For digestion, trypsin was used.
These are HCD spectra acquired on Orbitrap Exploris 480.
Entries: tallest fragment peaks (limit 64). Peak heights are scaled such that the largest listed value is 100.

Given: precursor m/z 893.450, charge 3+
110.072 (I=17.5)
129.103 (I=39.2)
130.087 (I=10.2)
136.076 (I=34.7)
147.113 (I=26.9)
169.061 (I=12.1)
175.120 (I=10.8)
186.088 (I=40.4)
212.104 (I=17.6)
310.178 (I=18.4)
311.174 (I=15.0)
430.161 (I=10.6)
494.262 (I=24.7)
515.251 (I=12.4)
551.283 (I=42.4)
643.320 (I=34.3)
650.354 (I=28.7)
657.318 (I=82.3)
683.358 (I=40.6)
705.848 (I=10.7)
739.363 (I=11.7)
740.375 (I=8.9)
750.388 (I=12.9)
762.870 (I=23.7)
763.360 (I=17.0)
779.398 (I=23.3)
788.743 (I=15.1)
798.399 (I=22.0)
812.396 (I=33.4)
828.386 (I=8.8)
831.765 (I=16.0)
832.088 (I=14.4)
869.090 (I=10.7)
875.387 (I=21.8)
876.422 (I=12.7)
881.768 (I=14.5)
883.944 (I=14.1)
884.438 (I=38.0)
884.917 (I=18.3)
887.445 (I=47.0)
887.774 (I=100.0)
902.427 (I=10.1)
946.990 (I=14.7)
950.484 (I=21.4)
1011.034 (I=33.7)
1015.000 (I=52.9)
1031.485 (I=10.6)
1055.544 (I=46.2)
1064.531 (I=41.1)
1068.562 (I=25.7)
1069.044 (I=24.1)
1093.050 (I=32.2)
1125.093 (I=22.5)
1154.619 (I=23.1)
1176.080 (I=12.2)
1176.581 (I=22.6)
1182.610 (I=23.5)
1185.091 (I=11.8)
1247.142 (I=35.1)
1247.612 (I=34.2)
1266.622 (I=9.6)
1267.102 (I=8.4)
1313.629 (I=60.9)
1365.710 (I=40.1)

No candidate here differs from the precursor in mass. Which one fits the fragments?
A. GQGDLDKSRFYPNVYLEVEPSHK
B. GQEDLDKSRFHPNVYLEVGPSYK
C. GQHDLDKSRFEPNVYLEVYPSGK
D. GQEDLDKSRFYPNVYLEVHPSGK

B fits best.

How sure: very strong, 99%
Ions assigned: 110.07 (Imm-H), 129.10 (y1-H2O), 130.09 (y1-NH3), 136.08 (Imm-Y), 147.11 (y1), 169.06 (b2-NH3), 186.09 (b2), 212.10 (internal PN), 310.18 (y2), 311.17 (internal PNV), 430.16 (b4), 494.26 (y4), 515.25 (b9++), 551.28 (y5), 650.35 (y6), 657.32 (b11++), 683.36 (y12++), 705.85 (b12++), 762.87 (b13++), 779.40 (y7), 788.74 (y20+++), 812.40 (b14++), 884.92 (b15-H2O++), 887.45 (p-H2O+++), 887.77 (p-NH3+++), 946.99 (y16++), 950.48 (b16++), 1011.03 (y17++), 1015.00 (b17++), 1055.54 (y9), 1064.53 (b18++), 1068.56 (y18++), 1093.05 (b19++), 1125.09 (y19++), 1154.62 (y10), 1176.08 (b21-H2O++), 1176.58 (b10), 1182.61 (y20++), 1185.09 (b21++), 1247.14 (y21++), 1266.62 (b22++), 1313.63 (b11), 1365.71 (y12)